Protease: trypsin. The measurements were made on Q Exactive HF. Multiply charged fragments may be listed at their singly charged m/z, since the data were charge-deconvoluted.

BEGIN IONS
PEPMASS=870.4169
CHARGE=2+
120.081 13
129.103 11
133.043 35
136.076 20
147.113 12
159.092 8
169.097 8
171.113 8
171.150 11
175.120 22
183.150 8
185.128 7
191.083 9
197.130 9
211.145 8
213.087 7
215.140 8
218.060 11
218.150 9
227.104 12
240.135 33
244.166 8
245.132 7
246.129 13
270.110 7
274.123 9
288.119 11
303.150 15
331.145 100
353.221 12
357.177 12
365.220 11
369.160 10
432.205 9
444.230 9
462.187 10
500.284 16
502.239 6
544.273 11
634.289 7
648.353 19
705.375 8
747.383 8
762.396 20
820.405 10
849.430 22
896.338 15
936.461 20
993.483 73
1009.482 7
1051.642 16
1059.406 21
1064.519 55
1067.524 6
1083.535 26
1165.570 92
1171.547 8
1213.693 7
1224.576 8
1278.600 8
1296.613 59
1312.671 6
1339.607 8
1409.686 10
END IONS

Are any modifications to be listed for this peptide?
Yes, the following: carbamidomethylation on C3.

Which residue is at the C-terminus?
K, that is, lysine.

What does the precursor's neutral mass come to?
Computed: 1738.819 Da. Method: (m/z − 1.00728) × 2.

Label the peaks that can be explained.
147.11  y1
218.15  y2
365.22  y3
648.35  y5
705.38  y6
762.40  y7
849.43  y8
936.46  y9
993.48  y10
1064.52  y11
1165.57  y12
1296.61  y13
1409.69  y14
171.11  b2
331.15  b3
444.23  b4
129.10  y1-H2O
1278.60  y13-H2O
303.15  a3
218.06  int GC(cam)
245.13  int LM
246.13  int C(cam)L-CO
274.12  int C(cam)L
462.19  int GC(cam)LM
120.08  imm F
133.04  imm C(cam)
159.09  imm W

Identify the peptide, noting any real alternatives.
- IGC(cam)LMTAGSSGGPWFAK: 0.99